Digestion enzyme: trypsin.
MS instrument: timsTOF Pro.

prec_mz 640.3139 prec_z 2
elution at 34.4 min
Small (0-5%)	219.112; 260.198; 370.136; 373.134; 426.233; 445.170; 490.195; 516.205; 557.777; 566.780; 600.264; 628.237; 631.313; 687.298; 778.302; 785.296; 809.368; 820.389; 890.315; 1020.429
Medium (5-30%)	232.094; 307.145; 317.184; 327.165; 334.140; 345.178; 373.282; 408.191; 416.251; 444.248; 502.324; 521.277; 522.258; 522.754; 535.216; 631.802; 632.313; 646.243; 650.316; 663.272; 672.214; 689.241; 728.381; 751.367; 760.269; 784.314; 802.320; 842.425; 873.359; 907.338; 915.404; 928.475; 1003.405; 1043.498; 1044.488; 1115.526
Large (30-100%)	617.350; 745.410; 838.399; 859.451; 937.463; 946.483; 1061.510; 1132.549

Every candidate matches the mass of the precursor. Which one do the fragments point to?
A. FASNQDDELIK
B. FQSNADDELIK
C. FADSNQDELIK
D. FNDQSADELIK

Candidate C. Ion matches (b and y): 12 for A, 10 for B, 17 for C and 10 for D.

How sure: 99%
Peaks accounted for:
- 219.112: b2
- 260.198: y2
- 334.140: b3
- 373.134: int(QDE)
- 373.282: y3
- 445.170: int(DSNQ)
- 502.324: y4
- 522.258: y9-H2O²⁺
- 535.216: b5
- 557.777: y10-H2O²⁺
- 566.780: y10²⁺
- 617.350: y5
- 631.313: prec-H2O²⁺
- 631.802: prec-NH3²⁺
- 646.243: b6-NH3
- 663.272: b6
- 728.381: y6-NH3
- 745.410: y6
- 778.302: b7
- 842.425: y7-NH3
- 859.451: y7
- 890.315: b8-NH3
- 907.338: b8
- 928.475: y8-H2O
- 946.483: y8
- 1003.405: b9-NH3
- 1020.429: b9
- 1043.498: y9-H2O
- 1044.488: y9-NH3
- 1061.510: y9
- 1115.526: y10-NH3
- 1132.549: y10